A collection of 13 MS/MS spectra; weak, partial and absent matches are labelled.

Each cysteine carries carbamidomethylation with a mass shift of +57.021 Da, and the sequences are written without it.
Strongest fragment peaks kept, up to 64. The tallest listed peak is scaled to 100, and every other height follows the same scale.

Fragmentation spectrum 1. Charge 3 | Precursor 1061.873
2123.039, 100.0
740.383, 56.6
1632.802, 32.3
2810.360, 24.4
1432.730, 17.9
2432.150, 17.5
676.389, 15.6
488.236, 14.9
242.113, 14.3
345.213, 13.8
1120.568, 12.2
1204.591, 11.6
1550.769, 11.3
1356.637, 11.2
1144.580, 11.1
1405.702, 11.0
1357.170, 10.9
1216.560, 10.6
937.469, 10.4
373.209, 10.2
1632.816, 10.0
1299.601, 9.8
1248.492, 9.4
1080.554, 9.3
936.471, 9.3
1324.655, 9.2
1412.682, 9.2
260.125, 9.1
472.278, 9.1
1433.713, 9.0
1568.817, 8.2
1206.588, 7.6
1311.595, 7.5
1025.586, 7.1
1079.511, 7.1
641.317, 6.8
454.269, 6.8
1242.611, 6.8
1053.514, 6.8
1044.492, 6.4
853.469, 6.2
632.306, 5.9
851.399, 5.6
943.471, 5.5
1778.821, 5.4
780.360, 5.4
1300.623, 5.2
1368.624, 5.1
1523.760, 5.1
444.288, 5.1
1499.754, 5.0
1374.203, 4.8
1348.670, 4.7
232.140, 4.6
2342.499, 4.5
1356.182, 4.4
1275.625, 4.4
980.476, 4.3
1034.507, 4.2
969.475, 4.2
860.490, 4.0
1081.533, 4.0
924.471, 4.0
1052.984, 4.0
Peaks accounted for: none made
Likeliest peptide: unassigned

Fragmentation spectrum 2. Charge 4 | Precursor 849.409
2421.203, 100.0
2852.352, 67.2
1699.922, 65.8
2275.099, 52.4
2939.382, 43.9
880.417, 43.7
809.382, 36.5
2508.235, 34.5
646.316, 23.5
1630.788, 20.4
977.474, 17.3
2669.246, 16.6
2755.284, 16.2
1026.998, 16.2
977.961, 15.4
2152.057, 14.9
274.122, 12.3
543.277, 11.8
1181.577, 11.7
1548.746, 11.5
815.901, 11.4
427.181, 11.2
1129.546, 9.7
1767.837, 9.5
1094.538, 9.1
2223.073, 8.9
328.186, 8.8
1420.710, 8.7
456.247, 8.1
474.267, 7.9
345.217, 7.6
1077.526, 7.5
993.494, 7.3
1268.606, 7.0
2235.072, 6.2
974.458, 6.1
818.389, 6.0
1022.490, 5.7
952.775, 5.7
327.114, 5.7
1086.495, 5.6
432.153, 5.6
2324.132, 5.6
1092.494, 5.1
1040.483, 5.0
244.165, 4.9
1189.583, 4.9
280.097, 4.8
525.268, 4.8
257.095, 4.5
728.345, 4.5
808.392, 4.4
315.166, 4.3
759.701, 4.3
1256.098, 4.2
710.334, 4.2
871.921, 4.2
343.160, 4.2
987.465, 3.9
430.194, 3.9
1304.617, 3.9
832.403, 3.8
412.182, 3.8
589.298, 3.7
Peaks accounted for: 474.267 y4, 589.298 y5, 646.316 y6, 809.382 y7, 880.417 y8, 993.494 y9, 1094.538 y10, 1181.577 y11, 1268.606 y12, 1630.788 y15, 815.901 y15^2+, 1767.837 y16, 977.474 y17^2+, 1026.998 y18^2+, 2152.057 y19, 2223.073 y20, 2324.132 y21, 2421.203 y22, 2508.235 y23, 2755.284 y25, 2852.352 y26, 2939.382 y27, 328.186 b3, 456.247 b4, 543.277 b5, 974.458 b27^3+, 1077.526 y10-NH3, 525.268 b5-H2O, 710.334 b7-NH3, 315.166 internal VQS, 343.160 internal DVQ, 430.194 internal DVQS, 432.153 internal SPSC
Likeliest peptide: IDVQSPSCSPTAVVWHPQHSSTIAYGDELGR, 99%
Monoisotopic mass: 3393.6048 Da

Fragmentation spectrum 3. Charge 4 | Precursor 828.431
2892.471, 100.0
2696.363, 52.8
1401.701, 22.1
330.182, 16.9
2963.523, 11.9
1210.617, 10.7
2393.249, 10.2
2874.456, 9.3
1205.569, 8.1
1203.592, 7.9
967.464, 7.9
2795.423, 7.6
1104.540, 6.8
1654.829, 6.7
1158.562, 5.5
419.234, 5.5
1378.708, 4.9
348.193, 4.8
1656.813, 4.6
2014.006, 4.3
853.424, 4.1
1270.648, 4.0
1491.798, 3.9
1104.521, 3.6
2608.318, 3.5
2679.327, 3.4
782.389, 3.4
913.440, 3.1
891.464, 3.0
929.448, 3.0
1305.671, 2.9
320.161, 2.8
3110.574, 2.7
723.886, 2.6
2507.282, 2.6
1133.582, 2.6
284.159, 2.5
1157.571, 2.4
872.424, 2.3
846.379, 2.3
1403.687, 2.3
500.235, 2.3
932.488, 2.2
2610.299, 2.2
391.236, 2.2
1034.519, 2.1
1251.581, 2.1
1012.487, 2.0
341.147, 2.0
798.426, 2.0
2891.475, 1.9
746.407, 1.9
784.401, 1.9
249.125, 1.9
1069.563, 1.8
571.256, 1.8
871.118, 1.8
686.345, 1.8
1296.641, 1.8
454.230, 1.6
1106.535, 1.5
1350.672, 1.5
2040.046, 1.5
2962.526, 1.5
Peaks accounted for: 782.389 y6, 853.424 y7, 967.464 y8, 1104.521 y9, 1205.569 y10, 1401.701 y12, 2393.249 y21, 798.426 y21^3+, 2696.363 y24, 2795.423 y25, 932.488 y25^3+, 2963.523 y27, 3110.574 y28, 348.193 b3, 419.234 b4, 2892.471 b27, 1296.641 y23-NH3^2+, 2679.327 y24-NH3, 330.182 b3-H2O, 2874.456 b27-H2O, 391.236 a4, 249.125 internal TF, 284.159 internal PVS, 320.161 internal TFA, 500.235 internal PVSTD
Likeliest peptide: VTFAPVSTDGQAQRPLQLPVTHNAYAELMR, 90%
Monoisotopic mass: 3309.6928 Da

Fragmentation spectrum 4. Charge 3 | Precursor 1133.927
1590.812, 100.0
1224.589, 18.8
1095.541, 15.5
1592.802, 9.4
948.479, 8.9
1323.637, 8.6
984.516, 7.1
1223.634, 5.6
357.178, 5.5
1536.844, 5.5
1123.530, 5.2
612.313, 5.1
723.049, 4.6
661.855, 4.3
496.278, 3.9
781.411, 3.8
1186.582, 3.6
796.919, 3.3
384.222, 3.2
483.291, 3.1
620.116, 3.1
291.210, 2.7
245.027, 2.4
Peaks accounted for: 948.479 y8, 1095.541 y9, 1224.589 y10, 1323.637 y11, 1590.812 y14, 384.222 b4, 483.291 b5, 1223.634 b13-H2O, 357.178 internal VEQ, 496.278 internal PGLVE
Likeliest peptide: VNLGVSVDDGALTVVEQIPGLVEFSDQTQTLR, 60%; or another sequence or form, 40%

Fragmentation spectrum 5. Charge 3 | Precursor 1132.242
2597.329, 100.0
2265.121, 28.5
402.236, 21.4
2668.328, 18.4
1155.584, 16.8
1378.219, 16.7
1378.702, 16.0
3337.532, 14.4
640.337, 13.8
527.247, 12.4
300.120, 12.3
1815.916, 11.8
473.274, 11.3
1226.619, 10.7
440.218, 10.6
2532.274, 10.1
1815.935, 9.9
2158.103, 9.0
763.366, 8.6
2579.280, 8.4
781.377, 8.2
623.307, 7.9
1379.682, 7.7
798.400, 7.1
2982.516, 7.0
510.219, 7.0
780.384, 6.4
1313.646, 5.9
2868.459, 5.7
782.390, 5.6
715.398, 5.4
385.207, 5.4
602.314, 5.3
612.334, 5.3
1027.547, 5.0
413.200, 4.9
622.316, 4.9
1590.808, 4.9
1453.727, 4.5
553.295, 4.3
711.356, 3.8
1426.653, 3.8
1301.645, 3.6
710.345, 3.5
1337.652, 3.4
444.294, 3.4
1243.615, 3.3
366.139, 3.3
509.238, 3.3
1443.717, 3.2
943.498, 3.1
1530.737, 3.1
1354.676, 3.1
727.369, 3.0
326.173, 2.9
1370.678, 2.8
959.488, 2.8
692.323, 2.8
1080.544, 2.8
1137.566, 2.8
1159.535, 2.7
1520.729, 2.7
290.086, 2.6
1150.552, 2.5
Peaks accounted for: 402.236 y4, 473.274 y5, 602.314 y6, 715.398 y7, 943.498 y9, 1155.584 y11, 1226.619 y12, 1354.676 y13, 1453.727 y14, 1590.808 y15, 1815.916 y18, 2158.103 y21, 2597.329 y25, 2668.328 y26, 1378.219 y27^2+, 2868.459 y28, 2982.516 y29, 300.120 b3, 413.200 b4, 527.247 b5, 640.337 b6, 727.369 b7, 798.400 b8, 385.207 y4-NH3, 1137.566 y11-H2O, 1337.652 y13-NH3, 2579.280 y25-H2O, 509.238 b5-H2O, 510.219 b5-NH3, 622.316 b6-H2O, 623.307 b6-NH3, 710.345 b7-NH3, 780.384 b8-H2O, 781.377 b8-NH3, 612.334 a6, 326.173 internal PDL, 553.295 internal PDLNL
Likeliest peptide: SPDLNLSAPNLDIQTPGAHVQAPDIDIEAPSAK, 99%
Monoisotopic mass: 3393.7052 Da

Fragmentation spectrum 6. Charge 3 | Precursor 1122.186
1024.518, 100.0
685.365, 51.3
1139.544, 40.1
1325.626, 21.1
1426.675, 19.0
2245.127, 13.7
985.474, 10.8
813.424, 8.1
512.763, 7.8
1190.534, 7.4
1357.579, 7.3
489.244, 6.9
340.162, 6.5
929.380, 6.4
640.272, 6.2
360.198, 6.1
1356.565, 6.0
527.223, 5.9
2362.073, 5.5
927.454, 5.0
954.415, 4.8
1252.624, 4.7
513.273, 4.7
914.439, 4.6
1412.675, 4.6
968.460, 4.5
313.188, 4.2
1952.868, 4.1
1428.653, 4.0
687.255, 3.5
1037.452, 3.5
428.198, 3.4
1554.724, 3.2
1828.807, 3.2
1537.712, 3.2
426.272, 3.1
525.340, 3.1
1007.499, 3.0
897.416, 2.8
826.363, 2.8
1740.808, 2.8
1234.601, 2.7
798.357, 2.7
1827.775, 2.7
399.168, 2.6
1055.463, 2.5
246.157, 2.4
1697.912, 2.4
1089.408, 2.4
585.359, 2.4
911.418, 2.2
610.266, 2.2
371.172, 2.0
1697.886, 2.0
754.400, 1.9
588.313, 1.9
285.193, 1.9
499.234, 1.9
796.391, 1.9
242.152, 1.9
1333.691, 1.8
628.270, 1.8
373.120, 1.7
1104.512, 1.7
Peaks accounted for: 246.157 y2, 360.198 y3, 489.244 y4, 588.313 y5, 685.365 y6, 813.424 y7, 927.454 y8, 1024.518 y9, 512.763 y9^2+, 1325.626 y11, 1426.675 y12, 1554.724 y13, 1740.808 y14, 1952.868 y16, 1190.534 y20^2+, 242.152 b3, 313.188 b4, 426.272 b5, 525.340 b6, 754.400 b8, 914.439 b9, 985.474 b10, 1139.544 b12, 1252.624 b13, 1412.675 b14, 796.391 y7-NH3, 1007.499 y9-NH3, 1537.712 y13-NH3, 1104.512 y18-H2O^2+, 2362.073 y20-H2O, 897.416 b9-NH3, 968.460 b10-NH3, 1234.601 b13-H2O, 285.193 a4, 340.162 internal PNQ, 371.172 internal LCP, 373.120 internal CPD, 399.168 internal PDW, 428.198 internal PGLC, 527.223 internal PDWQ, 628.270 internal PDWQT, 640.272 internal PGLCPD
Likeliest peptide: ALGALVDNCAPGLCPDWQTWDPNQPVENAR, 99%
Monoisotopic mass: 3363.5401 Da

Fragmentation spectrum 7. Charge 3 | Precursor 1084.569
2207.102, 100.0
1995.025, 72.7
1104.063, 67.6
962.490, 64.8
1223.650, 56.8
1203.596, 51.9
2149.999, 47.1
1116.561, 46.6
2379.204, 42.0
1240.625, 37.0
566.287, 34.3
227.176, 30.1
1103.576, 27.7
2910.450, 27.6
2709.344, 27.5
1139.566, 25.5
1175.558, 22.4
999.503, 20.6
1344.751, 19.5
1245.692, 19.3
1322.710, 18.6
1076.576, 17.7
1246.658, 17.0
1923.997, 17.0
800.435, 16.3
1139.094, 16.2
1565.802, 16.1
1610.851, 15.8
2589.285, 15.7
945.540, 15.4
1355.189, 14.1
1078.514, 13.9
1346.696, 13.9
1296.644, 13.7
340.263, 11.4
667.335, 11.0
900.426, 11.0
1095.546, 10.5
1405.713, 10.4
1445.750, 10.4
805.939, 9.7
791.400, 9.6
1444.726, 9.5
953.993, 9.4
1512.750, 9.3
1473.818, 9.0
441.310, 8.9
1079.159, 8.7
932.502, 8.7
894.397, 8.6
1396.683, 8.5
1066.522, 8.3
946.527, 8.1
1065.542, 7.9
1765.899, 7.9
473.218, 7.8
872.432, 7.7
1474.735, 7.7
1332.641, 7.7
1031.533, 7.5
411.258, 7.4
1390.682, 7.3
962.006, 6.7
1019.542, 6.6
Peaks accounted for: 1031.533 y10, 1246.658 y12, 1240.625 y22^2+, 2709.344 y24, 2379.204 b22
Likeliest peptide: AVTIASQTNCPLYVTRVMSKSAADIISQAR, 60%; or another sequence or form, 40%

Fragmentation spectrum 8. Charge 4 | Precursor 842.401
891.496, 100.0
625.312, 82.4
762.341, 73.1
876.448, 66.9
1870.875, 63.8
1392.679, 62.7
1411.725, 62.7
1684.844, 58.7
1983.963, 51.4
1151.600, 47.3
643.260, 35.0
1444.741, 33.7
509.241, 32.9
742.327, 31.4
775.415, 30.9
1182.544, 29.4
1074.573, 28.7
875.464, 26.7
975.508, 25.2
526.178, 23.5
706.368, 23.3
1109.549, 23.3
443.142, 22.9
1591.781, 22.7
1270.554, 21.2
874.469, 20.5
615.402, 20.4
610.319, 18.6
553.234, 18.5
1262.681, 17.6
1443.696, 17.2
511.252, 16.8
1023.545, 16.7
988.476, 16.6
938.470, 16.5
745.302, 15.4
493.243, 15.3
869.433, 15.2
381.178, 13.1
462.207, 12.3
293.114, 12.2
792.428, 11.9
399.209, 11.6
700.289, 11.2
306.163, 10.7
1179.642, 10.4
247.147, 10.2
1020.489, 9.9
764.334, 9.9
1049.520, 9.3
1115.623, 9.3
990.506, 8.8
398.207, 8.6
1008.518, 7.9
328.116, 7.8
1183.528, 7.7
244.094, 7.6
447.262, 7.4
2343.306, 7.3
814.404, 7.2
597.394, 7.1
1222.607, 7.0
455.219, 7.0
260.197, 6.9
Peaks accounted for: 399.209 y3, 625.312 y5, 875.464 y7, 1109.549 y9, 814.404 y13^2+, 1870.875 y15, 1983.963 y16, 462.207 b3, 1270.554 b11, 745.302 b6-NH3, 306.163 a2, 381.178 internal PPAD
Likeliest peptide: WFQADNPPADQLLNEEEFLSFLHPEHSR, 90%
Monoisotopic mass: 3365.5742 Da

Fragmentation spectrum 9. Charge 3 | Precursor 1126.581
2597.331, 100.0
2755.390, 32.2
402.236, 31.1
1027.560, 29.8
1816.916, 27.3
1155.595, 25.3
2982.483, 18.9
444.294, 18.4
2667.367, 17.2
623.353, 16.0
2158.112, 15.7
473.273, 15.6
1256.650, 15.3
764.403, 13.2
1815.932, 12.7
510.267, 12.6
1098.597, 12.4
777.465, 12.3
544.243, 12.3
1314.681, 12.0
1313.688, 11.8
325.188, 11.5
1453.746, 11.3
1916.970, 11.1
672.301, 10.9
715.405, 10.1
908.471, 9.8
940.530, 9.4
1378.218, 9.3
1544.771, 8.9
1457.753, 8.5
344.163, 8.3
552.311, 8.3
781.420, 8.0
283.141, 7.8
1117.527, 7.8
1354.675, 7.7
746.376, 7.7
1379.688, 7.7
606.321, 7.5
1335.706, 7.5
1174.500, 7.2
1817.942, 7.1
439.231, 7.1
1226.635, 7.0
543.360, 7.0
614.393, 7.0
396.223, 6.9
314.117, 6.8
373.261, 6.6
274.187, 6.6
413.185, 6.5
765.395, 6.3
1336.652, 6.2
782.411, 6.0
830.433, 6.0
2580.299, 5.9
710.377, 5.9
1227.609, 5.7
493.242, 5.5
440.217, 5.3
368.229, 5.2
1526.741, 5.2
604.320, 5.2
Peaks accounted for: 402.236 y4, 473.273 y5, 715.405 y7, 830.433 y8, 1155.595 y11, 1226.635 y12, 1354.675 y13, 1453.746 y14, 1815.932 y18, 908.471 y18^2+, 1916.970 y19, 2158.112 y21, 2597.331 y25, 2755.390 y27, 1378.218 y27^2+, 2982.483 y29, 283.141 b3, 396.223 b4, 510.267 b5, 623.353 b6, 710.377 b7, 781.420 b8, 1336.652 y13-H2O, 2580.299 y25-NH3, 493.242 b5-NH3, 606.321 b6-NH3, 764.403 b8-NH3, 1379.688 b27-H2O^2+, 368.229 a4, 325.188 internal PNL, 439.231 internal PNLN, 440.217 internal PNLD
Likeliest peptide: APNLNLSAPNLDIQTPGAHVQAPDIDIEAPSAK, 99%
Monoisotopic mass: 3376.7263 Da

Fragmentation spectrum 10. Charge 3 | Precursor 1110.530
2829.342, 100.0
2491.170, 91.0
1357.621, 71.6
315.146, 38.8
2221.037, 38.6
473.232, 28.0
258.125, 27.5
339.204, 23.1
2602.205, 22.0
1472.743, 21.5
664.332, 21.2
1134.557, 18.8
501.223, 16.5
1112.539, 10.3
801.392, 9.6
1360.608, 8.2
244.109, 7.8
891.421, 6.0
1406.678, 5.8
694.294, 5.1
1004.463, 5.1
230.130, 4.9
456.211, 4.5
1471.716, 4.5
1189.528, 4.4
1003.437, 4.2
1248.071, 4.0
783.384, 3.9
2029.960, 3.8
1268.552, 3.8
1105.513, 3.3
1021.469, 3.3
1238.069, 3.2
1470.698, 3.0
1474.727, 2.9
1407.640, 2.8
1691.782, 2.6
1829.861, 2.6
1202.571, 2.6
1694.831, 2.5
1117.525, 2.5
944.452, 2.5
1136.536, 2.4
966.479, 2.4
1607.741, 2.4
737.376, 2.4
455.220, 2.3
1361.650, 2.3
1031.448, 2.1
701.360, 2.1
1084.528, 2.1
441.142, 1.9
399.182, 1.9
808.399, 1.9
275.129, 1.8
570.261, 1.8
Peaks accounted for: 664.332 y6, 801.392 y7, 1003.437 y9, 1189.528 y10, 1357.621 y12, 1470.698 y13, 1607.741 y14, 2491.170 y22, 2829.342 y25, 258.125 b2, 315.146 b3, 501.223 b4, 783.384 y7-H2O, 2602.205 y23-NH3, 1406.678 y25-NH3^2+, 230.130 a2, 473.232 a4, 244.109 internal WG, 339.204 internal PIQ, 694.294 internal PAWSDH
Likeliest peptide: AWGWPIQPNTEQNLSHLPAWSDHPVSQYA, 90%
Monoisotopic mass: 3328.5690 Da

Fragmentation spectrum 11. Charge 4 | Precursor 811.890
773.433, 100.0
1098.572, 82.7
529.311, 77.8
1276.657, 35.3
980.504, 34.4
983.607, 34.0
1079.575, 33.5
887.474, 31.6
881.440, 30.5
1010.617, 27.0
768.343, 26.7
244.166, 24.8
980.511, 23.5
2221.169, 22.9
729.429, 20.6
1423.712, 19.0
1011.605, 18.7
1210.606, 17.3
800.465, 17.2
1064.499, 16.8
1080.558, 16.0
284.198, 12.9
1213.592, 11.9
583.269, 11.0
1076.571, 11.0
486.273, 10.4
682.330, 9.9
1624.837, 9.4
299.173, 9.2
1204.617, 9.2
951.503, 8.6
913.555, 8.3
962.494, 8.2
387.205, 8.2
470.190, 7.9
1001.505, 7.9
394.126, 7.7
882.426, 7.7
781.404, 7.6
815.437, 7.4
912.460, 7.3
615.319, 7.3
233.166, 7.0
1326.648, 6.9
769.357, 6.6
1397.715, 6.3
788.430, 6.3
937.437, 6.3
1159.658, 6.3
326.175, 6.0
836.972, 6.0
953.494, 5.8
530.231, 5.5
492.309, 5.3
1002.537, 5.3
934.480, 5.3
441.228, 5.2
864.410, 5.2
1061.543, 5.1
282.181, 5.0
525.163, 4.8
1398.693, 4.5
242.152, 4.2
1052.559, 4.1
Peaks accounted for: 529.311 y5, 773.433 y7, 887.474 y8, 1001.505 y9, 1098.572 y10, 1326.648 y12, 1397.715 y13, 299.173 b3, 768.343 b7, 881.440 b8, 980.504 b9, 1079.575 b10, 1210.606 b11, 1080.558 y10-H2O, 864.410 b8-NH3, 962.494 b9-H2O, 1061.543 b10-H2O, 242.152 internal QI, 394.126 internal YDD, 470.190 internal PDEQ, 525.163 internal MYDD, 583.269 internal PDEQI
Likeliest peptide: QGIPDEQIVVMMYDDIANNPNNPFPGSIR, 90%
Monoisotopic mass: 3243.5329 Da

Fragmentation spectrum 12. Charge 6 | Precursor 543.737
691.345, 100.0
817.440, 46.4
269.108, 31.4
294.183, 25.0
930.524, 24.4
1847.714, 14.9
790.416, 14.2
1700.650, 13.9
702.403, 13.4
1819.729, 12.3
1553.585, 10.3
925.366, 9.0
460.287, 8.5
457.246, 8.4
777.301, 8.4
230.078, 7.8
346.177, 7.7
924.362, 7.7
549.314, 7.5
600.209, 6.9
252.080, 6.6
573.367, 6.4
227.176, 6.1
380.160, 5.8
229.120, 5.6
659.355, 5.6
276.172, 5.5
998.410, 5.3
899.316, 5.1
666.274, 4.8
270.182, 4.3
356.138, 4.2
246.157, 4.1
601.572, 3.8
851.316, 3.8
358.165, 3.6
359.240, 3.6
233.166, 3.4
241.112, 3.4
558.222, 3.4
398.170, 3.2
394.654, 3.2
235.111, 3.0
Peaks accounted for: 294.183 y2, 457.246 y3, 691.345 y5, 346.177 y5^2+, 790.416 y6, 269.108 b2, 356.138 b3, 600.209 b5, 899.316 b8, 1553.585 b13, 777.301 b13^2+, 1700.650 b14, 1847.714 b15, 924.362 b15^2+, 276.172 y2-H2O, 241.112 a2, 1819.729 a15, 229.120 internal LD, 230.078 internal DN, 380.160 internal FSY-H2O, 398.170 internal FSY
Likeliest peptide: MHSEDSPDHHDHQFFFLDNMVFSYFK, 90%
Monoisotopic mass: 3256.3807 Da

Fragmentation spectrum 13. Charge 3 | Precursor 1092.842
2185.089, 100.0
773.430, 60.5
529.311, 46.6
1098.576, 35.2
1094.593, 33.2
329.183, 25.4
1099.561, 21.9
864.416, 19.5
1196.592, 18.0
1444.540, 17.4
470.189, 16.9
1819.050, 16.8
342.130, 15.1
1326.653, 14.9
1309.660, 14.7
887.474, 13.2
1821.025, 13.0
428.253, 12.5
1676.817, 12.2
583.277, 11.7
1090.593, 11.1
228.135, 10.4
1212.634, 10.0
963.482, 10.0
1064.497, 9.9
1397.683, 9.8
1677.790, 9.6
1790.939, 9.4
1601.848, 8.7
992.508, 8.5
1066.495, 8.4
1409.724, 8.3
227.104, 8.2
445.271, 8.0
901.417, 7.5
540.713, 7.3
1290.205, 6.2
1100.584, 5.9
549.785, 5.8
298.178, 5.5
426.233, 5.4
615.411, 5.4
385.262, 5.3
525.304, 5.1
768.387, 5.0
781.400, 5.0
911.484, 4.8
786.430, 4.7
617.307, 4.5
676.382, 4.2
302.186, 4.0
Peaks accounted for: 529.311 y5, 676.382 y6, 773.430 y7, 887.474 y8, 1098.576 y10, 549.785 y10^2+, 1212.634 y11, 1326.653 y12, 1397.683 y13, 864.416 b8-NH3, 963.482 b9-NH3, 342.130 internal PDE, 470.189 internal PDEQ, 583.277 internal PDEQI
Likeliest peptide: QGIPDEQIVVM[Oxidation]M[Oxidation]YDDIANNPNNPFPGSIR, 90%
Monoisotopic mass: 3275.5227 Da

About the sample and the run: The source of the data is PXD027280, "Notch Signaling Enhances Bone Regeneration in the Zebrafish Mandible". The sample comes from Danio rerio. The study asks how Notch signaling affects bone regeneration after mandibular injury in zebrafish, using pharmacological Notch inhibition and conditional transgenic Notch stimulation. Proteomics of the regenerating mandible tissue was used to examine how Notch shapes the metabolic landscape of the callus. Cleavage enzyme: trypsin. Recorded on Q Exactive HF. The software merged each recognised isotope cluster into one peak at charge 1.